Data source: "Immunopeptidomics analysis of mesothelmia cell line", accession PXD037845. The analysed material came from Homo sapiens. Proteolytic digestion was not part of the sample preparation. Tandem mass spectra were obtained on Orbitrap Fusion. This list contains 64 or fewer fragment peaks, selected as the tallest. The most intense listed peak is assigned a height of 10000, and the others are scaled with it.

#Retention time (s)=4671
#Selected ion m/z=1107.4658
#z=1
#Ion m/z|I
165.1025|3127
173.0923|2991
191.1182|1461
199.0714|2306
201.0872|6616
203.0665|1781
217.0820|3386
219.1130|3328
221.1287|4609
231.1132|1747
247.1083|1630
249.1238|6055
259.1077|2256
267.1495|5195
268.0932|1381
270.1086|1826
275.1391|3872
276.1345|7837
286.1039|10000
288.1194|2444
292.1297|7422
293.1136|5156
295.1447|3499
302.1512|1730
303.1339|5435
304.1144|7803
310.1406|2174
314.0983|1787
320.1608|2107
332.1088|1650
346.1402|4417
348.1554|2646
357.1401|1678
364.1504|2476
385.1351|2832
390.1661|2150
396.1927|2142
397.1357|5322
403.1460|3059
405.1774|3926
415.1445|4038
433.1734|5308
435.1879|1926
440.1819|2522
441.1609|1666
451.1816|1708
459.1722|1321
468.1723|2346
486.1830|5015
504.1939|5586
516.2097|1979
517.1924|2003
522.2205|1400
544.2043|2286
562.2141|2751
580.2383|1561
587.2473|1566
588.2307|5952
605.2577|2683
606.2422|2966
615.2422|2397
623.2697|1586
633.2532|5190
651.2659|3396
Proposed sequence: AESDTFFQY
Confidence: 99%
Chemical formula: C51H66N10O18; Calculated monoisotopic mass: 1106.4557 Da; Error: +2.6 ppm; Explained intensity: 23%; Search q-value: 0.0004; From protein: Protein FAM110C (FAM110C, Q1W6H9); Protein positions: 213-221; Species: Homo sapiens
Peak assignments: 310.1406 = y2, 201.0872 = b2, 288.1194 = b3, 403.1460 = b4, 504.1939 = b5, 651.2659 = b6, 292.1297 = y2-H2O, 587.2473 = y4-NH3, 385.1351 = b4-H2O, 486.1830 = b5-H2O, 633.2532 = b6-H2O, 173.0923 = a2, 623.2697 = a6